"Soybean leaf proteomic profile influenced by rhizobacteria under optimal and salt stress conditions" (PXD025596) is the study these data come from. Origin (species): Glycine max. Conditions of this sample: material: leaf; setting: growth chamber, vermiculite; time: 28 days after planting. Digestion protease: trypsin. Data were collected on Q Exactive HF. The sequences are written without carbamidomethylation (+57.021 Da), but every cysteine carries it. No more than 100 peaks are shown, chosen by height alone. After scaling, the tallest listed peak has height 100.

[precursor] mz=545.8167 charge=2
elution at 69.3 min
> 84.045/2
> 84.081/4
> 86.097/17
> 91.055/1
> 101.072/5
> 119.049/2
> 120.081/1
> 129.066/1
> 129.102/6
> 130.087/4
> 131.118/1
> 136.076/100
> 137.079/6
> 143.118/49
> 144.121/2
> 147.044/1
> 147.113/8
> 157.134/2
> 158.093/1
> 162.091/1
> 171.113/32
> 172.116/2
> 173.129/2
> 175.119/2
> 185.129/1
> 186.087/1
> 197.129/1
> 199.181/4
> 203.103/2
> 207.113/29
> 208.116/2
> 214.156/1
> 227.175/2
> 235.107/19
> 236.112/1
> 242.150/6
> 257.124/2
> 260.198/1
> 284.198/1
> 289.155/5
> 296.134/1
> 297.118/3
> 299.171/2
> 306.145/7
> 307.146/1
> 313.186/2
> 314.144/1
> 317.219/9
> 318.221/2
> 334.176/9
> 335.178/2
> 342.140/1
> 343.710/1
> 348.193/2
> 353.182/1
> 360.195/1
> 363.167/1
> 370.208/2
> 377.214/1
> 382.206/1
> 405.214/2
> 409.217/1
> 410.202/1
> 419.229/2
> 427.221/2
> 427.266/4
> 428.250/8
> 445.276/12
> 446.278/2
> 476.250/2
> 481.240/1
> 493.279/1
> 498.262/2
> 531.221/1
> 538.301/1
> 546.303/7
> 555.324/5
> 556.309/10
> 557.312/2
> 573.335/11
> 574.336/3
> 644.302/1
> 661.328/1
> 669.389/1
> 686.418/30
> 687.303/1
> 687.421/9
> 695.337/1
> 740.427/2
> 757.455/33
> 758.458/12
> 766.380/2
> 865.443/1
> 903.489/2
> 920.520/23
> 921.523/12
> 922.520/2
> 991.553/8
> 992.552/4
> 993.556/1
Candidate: VAYALQQGLK 99%
PTMs: none; Molecular formula: C50H83N13O14; Calculated monoisotopic mass: 1089.6182 Da; Matched intensity: 90%; Backbone bonds with an ion: 9 of 9; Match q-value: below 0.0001; Precursor neutral mass: 1089.619 Da
Peak identities:
m/z 84.045: imm Q-NH3
m/z 84.081: imm K-NH3
m/z 86.097: imm L/I
m/z 101.072: imm Q
m/z 129.102: y1-H2O
m/z 130.087: y1-NH3
m/z 136.076: imm Y
m/z 137.079: imm Y isotope
m/z 143.118: a2
m/z 144.121: a2 isotope
m/z 147.113: y1
m/z 157.134: int AL-CO
m/z 158.093: int QG-CO
m/z 171.113: b2
m/z 172.116: b2 isotope
m/z 185.129: int AL
m/z 186.087: int QG
m/z 207.113: int AY-CO
m/z 208.116: int AY-CO isotope
m/z 214.156: int LQ-CO
m/z 235.107: int AY
m/z 236.112: int AY isotope
m/z 242.150: int LQ
m/z 257.124: int QQ
m/z 260.198: y2
m/z 299.171: int QGL
m/z 306.145: int AYA
m/z 307.146: int AYA isotope
m/z 313.186: int ALQ
m/z 314.144: int QQG
m/z 317.219: y3
m/z 318.221: y3 isotope
m/z 334.176: b3
m/z 335.178: b3 isotope
m/z 343.710: y6++
m/z 348.193: int YAL
m/z 370.208: int LQQ
m/z 405.214: b4
m/z 419.229: int AYAL
m/z 427.266: y4-H2O
m/z 428.250: y4-NH3
m/z 445.276: y4
m/z 446.278: y4 isotope
m/z 476.250: int YALQ
m/z 556.309: y5-NH3
m/z 557.312: y5-NH3 isotope
m/z 573.335: y5
m/z 574.336: y5 isotope
m/z 669.389: y6-NH3
m/z 686.418: y6
m/z 687.421: y6 isotope
m/z 740.427: y7-NH3
m/z 757.455: y7
m/z 758.458: y7 isotope
m/z 903.489: y8-NH3
m/z 920.520: y8
m/z 921.523: y8 isotope
m/z 922.520: y8 2nd isotope
m/z 991.553: y9
m/z 992.552: y9 isotope
m/z 993.556: y9 2nd isotope